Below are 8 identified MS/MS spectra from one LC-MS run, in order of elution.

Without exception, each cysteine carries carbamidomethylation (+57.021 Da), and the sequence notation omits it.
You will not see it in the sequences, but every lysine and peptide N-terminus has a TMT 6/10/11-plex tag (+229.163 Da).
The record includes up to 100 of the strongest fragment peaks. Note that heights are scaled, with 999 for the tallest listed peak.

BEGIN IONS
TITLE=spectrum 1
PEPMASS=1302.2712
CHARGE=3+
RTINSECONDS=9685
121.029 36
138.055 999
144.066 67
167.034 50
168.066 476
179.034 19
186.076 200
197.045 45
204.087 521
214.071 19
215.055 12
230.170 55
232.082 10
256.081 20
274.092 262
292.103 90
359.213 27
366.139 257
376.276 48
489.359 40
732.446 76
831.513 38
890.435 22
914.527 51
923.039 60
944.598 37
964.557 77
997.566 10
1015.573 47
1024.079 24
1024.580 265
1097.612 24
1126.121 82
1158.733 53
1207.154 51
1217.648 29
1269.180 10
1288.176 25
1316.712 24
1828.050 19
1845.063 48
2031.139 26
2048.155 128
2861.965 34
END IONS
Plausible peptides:
- EVN(+2059.73)DTLLVNELK - 90%
Mass error: -2.4 ppm | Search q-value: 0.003 | Organism: Homo sapiens | Precursor neutral mass: 3903.792 Da
Ions assigned:
138.055 → HexNAc fragment
144.066 → HexNAc fragment
168.066 → HexNAc-2H2O
186.076 → HexNAc-H2O
204.087 → HexNAc
230.170 → whole tag
274.092 → NeuAc-H2O
292.103 → NeuAc
359.213 → b1
366.139 → HexHexNAc
376.276 → y1
489.359 → y2
732.446 → y4
831.513 → y5
923.039 → Y0²⁺
944.598 → y6
1024.580 → Y1²⁺
1097.612 → Y1+Fuc²⁺
1126.121 → Y2²⁺
1158.733 → y8
1207.154 → Y3²⁺
1288.176 → Y4²⁺
1845.063 → Y0
2048.155 → Y1

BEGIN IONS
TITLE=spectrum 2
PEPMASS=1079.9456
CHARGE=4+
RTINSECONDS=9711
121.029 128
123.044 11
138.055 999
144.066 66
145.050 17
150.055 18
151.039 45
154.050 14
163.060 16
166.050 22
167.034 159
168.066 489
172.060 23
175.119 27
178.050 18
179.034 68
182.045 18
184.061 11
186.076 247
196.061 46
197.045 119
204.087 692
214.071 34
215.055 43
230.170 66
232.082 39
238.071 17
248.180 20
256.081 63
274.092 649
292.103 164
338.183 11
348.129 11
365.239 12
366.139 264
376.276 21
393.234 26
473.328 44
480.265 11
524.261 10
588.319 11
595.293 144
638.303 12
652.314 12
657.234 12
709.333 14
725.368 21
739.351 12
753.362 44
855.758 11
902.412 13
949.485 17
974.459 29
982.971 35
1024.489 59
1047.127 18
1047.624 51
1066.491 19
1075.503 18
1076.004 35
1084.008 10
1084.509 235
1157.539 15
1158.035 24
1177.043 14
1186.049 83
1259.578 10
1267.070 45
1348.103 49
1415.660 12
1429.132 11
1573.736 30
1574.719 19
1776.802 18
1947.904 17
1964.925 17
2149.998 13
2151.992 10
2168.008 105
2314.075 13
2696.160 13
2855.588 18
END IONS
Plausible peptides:
- YSDGTPVN(+2350.83)YTNWYR isolated at M+1 - 90%
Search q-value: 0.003 | Precursor neutral mass: 4315.753 Da (M+1 peak)
Ions assigned:
138.055 → HexNAc fragment
144.066 → HexNAc fragment
168.066 → HexNAc-2H2O
175.119 → y1
186.076 → HexNAc-H2O
204.087 → HexNAc
230.170 → whole tag
274.092 → NeuAc-H2O
292.103 → NeuAc
338.183 → y2
365.239 → a1
366.139 → HexHexNAc
393.234 → b1
480.265 → b2
524.261 → y3
595.293 → b3
638.303 → y4
652.314 → b4
657.234 → HexHexNAcNeuAc
725.368 → a5
739.351 → y5
753.362 → b5
902.412 → y6
949.485 → b7
982.971 → Y0²⁺
1084.509 → Y1²⁺
1157.539 → Y1+Fuc²⁺
1158.035 → Y1+Fuc²⁺ 13C
1186.049 → Y2²⁺
1267.070 → Y3²⁺
1348.103 → Y4²⁺
1429.132 → Y5²⁺
1964.925 → Y0
2168.008 → Y1
2314.075 → Y1+Fuc

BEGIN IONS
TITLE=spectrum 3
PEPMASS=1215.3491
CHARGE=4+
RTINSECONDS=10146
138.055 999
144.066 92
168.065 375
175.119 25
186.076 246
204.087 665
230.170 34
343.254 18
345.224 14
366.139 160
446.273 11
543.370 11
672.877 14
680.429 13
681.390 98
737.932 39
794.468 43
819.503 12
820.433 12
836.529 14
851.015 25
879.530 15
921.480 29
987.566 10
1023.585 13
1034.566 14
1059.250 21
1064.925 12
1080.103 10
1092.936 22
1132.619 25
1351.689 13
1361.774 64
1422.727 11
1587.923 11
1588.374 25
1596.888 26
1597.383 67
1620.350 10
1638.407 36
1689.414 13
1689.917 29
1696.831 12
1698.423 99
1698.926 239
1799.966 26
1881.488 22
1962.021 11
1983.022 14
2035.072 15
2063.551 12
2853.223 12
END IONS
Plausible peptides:
- LSLHRPALEDLLLGSEAN(+1663.61)LTCTLTGLR isolated at M+2 - 90%
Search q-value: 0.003 | Precursor neutral mass: 4857.367 Da (M+2 peak)
Ions assigned:
138.055 → HexNAc fragment
144.066 → HexNAc fragment
168.065 → HexNAc-2H2O
175.119 → y1
186.076 → HexNAc-H2O
204.087 → HexNAc
230.170 → whole tag
343.254 → b1
345.224 → y3
366.139 → HexHexNAc
446.273 → y4
543.370 → b3
672.877 → b10-NH3²⁺
680.429 → b4
681.390 → b10²⁺
737.932 → b11²⁺
794.468 → b12²⁺
819.503 → b5-NH3
820.433 → y7
836.529 → b5
851.015 → b13²⁺
879.530 → b14²⁺
921.480 → y8
987.566 → b16²⁺
1034.566 → y9
1064.925 → Y0³⁺
1080.103 → b18²⁺
1132.619 → Y1³⁺
1361.774 → b10
1596.888 → Y0²⁺
1597.383 → Y0²⁺ 13C
1698.423 → Y1²⁺
1698.926 → Y1²⁺ 13C
1799.966 → Y2²⁺
1962.021 → Y4²⁺

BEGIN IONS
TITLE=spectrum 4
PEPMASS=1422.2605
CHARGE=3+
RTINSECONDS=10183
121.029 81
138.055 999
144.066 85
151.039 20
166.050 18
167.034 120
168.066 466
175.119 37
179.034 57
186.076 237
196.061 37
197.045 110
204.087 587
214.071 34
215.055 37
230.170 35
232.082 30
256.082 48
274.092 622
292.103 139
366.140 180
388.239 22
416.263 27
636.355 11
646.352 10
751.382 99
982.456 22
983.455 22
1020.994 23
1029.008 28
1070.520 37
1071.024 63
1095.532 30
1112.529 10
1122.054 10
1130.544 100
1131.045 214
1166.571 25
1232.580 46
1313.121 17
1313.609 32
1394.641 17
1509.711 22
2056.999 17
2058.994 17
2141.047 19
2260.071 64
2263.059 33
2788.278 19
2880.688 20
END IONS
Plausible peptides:
- GTFTDCALANMTEQIR, glycosylated (about 2206 Da of glycan, composition uncertain), taking the precursor as the M+2 isotope peak - 90%
Precursor neutral mass: 4263.760 Da
Ions assigned:
138.055 → HexNAc fragment
144.066 → HexNAc fragment
168.066 → HexNAc-2H2O
175.119 → y1
186.076 → HexNAc-H2O
204.087 → HexNAc
230.170 → whole tag
274.092 → NeuAc-H2O
292.103 → NeuAc
366.140 → HexHexNAc
388.239 → b2
416.263 → y3
636.355 → b4
646.352 → y5
751.382 → b5
982.456 → b7
983.455 → b7 13C
1029.008 → Y0²⁺
1095.532 → b8
1130.544 → Y1²⁺
1131.045 → Y1²⁺ 13C
1166.571 → b9
2056.999 → Y0
2260.071 → Y1

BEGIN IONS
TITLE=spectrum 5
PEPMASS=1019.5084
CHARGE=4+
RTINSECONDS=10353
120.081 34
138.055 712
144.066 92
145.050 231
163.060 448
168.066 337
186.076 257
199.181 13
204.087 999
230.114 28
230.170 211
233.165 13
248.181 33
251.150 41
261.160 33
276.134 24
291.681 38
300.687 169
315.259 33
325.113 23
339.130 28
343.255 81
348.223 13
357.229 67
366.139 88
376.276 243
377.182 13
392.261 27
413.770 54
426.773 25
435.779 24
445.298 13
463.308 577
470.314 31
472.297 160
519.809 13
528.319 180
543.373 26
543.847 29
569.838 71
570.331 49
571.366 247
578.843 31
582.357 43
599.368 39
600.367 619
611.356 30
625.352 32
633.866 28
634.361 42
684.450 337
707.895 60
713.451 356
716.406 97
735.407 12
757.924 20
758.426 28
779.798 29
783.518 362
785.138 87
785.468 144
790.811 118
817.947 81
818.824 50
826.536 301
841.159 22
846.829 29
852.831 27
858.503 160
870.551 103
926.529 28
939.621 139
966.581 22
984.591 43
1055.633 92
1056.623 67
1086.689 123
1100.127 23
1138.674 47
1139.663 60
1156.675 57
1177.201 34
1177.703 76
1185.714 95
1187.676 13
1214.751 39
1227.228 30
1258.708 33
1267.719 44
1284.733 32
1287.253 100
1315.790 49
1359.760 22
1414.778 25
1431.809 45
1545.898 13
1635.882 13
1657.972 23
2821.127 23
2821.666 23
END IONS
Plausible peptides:
- IEVLVSN(+1702.58)ATQFIILHSK isolated at M+2 - 90%
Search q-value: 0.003 | Organism: Homo sapiens | Precursor neutral mass: 4074.004 Da (M+2 peak)
Ions assigned:
120.081 → Imm-F
138.055 → HexNAc fragment
144.066 → HexNAc fragment
168.066 → HexNAc-2H2O
186.076 → HexNAc-H2O
204.087 → HexNAc
230.114 → int(TQ)
230.170 → whole tag
233.165 → int(FI-CO)
251.150 → int(LH)
261.160 → int(FI)
276.134 → int(QF)
291.681 → y3-H2O²⁺
300.687 → y3²⁺
315.259 → a1
343.255 → b1
348.223 → y4-H2O²⁺
357.229 → y4²⁺
366.139 → HexHexNAc
376.276 → y1
377.182 → int(TQF)
413.770 → y5²⁺
445.298 → y2-H2O
463.308 → y2
470.314 → y6²⁺
472.297 → b2
543.373 → a3
543.847 → y7²⁺
571.366 → b3
582.357 → y3-H2O
599.368 → y8-NH3²⁺
600.367 → y3
684.450 → b4
713.451 → y4
735.407 → Y3⁴⁺
783.518 → b5
790.811 → Y0³⁺
826.536 → y5
858.503 → Y1³⁺
870.551 → b6
939.621 → y6
966.581 → b7-H2O
984.591 → b7
1055.633 → b8
1086.689 → y7
1138.674 → b9-H2O
1156.675 → b9
1185.714 → Y0²⁺
1214.751 → y8
1267.719 → b10-NH3
1284.733 → b10
1287.253 → Y1²⁺
1315.790 → y9
1414.778 → b11-NH3
1431.809 → b11
1657.972 → b13

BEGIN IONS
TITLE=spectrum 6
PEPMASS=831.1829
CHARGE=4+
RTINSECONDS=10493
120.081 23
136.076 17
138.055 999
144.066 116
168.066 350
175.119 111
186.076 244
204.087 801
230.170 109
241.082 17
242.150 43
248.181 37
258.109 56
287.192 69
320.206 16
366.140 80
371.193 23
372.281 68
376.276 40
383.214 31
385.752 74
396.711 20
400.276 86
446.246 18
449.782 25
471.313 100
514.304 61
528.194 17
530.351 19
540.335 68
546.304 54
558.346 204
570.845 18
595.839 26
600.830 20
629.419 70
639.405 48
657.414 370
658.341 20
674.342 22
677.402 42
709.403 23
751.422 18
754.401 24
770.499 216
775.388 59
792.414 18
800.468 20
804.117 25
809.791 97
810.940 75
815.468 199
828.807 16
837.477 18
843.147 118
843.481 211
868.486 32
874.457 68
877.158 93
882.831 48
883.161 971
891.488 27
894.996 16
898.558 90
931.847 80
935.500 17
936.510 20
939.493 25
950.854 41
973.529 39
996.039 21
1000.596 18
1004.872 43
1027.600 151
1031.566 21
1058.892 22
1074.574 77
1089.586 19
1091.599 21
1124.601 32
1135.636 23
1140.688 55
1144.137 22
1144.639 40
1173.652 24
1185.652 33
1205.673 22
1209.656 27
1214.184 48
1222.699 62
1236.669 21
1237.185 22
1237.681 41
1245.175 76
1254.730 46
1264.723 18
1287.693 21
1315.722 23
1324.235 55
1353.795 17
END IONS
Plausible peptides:
- GIASVLQELN(+876.32)VTVVTSLCRR isolated at M+1 - 90%
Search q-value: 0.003 | Organism: Homo sapiens | Precursor neutral mass: 3320.702 Da (M+1 peak)
Ions assigned:
138.055 → HexNAc fragment
144.066 → HexNAc fragment
168.066 → HexNAc-2H2O
175.119 → y1
186.076 → HexNAc-H2O
204.087 → HexNAc
230.170 → whole tag
242.150 → int(LQ)
258.109 → int(QE)
287.192 → b1
366.140 → HexHexNAc
371.193 → int(LQE)
372.281 → a2
396.711 → y6²⁺
400.276 → b2
446.246 → y7²⁺
471.313 → b3
528.194 → Hex2HexNAc
530.351 → a4
540.335 → b4-H2O
546.304 → y9²⁺
558.346 → b4
595.839 → y10²⁺
629.419 → a5
639.405 → b5-H2O
657.414 → b5
674.342 → y5-NH3
709.403 → y12²⁺
770.499 → b6
775.388 → y6-NH3
792.414 → y6
815.468 → Y0³⁺
874.457 → y7-NH3
883.161 → Y1³⁺
891.488 → y7
898.558 → b7
931.847 → Y1+Fuc³⁺
950.854 → Y2³⁺
973.529 → y8-NH3
1004.872 → Y3³⁺
1027.600 → b8
1058.892 → Y4³⁺
1074.574 → y9-NH3
1091.599 → y9
1135.636 → b19²⁺
1140.688 → b9
1173.652 → y10-NH3
1222.699 → Y0²⁺
1254.730 → b10
1287.693 → y11-NH3
1324.235 → Y1²⁺
1353.795 → b11

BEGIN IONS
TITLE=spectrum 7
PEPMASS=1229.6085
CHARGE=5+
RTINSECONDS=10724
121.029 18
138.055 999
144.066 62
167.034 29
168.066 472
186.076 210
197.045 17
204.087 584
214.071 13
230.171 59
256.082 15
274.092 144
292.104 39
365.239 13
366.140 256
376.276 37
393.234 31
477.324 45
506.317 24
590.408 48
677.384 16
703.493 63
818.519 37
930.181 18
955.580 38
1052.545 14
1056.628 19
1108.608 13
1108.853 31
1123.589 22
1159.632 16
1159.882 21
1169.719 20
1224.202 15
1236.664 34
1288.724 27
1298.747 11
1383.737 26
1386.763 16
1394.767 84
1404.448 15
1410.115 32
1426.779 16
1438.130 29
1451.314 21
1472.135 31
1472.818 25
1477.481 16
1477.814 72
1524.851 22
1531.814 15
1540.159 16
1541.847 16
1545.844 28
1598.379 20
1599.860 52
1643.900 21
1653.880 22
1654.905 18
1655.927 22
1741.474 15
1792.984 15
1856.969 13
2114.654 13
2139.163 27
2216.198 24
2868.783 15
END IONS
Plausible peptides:
- YLGN(+1913.68)ATAIFFLPDEGKLQHLENELTHDIITK isolated at M+2 - 90%
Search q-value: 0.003 | Organism: Homo sapiens | Precursor neutral mass: 6143.006 Da (M+2 peak)
Ions assigned:
138.055 → HexNAc fragment
144.066 → HexNAc fragment
168.066 → HexNAc-2H2O
186.076 → HexNAc-H2O
204.087 → HexNAc
230.171 → whole tag
274.092 → NeuAc-H2O
292.104 → NeuAc
365.239 → a1
366.140 → HexHexNAc
376.276 → y1
393.234 → b1
477.324 → y2
506.317 → b2
590.408 → y3
677.384 → b4
703.493 → y4
818.519 → y5
930.181 → y20³⁺
955.580 → y6
1056.628 → y7
1108.608 → Y1⁴⁺
1108.853 → Y1⁴⁺ 13C
1169.719 → y8
1224.202 → y17²⁺
1288.724 → y18²⁺
1298.747 → y9
1394.767 → y20²⁺
1410.115 → Y0³⁺
1451.314 → y21²⁺
1477.814 → Y1³⁺
1524.851 → y22²⁺
1541.847 → y11
1598.379 → y23²⁺
2114.654 → Y0²⁺
2216.198 → Y1²⁺

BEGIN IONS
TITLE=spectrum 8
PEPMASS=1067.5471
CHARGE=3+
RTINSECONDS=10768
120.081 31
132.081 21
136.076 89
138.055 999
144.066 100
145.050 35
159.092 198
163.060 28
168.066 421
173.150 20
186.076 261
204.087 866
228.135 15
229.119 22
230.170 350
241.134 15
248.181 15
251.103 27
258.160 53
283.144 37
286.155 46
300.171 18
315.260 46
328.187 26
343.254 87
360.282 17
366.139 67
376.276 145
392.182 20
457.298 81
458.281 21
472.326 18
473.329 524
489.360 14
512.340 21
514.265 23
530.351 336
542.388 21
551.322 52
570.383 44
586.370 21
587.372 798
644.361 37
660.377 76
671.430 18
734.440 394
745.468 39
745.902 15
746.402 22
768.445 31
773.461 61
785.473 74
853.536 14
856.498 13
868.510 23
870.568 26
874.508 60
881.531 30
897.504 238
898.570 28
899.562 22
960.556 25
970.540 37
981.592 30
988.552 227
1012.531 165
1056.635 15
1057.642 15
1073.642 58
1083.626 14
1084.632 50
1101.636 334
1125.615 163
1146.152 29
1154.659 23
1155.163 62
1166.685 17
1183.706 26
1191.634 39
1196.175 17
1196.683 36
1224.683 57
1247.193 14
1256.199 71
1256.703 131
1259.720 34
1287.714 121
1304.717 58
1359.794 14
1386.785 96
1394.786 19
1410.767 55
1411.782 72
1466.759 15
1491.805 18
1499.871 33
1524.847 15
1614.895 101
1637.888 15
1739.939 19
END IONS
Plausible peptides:
- LN(+892.32)ITNIWVLDYFGGPK - 90%
Mass error: -0.3 ppm | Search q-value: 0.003 | Organism: Homo sapiens | Precursor neutral mass: 3199.619 Da
Ions assigned:
120.081 → Imm-F
136.076 → Imm-Y
138.055 → HexNAc fragment
144.066 → HexNAc fragment
159.092 → Imm-W
168.066 → HexNAc-2H2O
186.076 → HexNAc-H2O
204.087 → HexNAc
228.135 → int(NI)
229.119 → int(LD)
230.170 → whole tag
258.160 → int(WV-CO)
286.155 → int(WV)
300.171 → int(IW)
315.260 → a1
328.187 → int(VLD)
343.254 → b1
366.139 → HexHexNAc
376.276 → y1
392.182 → int(LDY)
457.298 → b2
473.329 → y2
512.340 → y3-H2O
514.265 → int(WVLD)
530.351 → y3
542.388 → a3
570.383 → b3
587.372 → y4
671.430 → b4
734.440 → y5
768.445 → b5-NH3
785.473 → b5
881.531 → b6-NH3
897.504 → y6
1012.531 → y7
1056.635 → a7
1057.642 → a7 13C
1084.632 → b7
1125.615 → y8
1154.659 → Y0²⁺
1166.685 → b8-NH3
1183.706 → b8
1224.683 → y9
1256.199 → Y1²⁺
1256.703 → Y1²⁺ 13C
1394.786 → b10-NH3
1410.767 → y10
1411.782 → y10 13C
1637.888 → y12

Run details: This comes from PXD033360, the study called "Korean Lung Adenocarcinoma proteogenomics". The sample analysed here came from Homo sapiens. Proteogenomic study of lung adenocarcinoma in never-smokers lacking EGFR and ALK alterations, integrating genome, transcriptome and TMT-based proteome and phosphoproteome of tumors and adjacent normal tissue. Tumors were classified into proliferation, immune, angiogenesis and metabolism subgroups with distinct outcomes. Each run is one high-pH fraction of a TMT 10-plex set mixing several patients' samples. Recorded for this sample: material: lung tissue; clinical group: never-smoker lung adenocarcinoma without EGFR or ALK alteration; extract: tryptic peptides, high-pH reversed-phase fraction, global proteome; fraction: 1. The sample was digested using trypsin. Mass spectrometer Q Exactive, fragmentation HCD.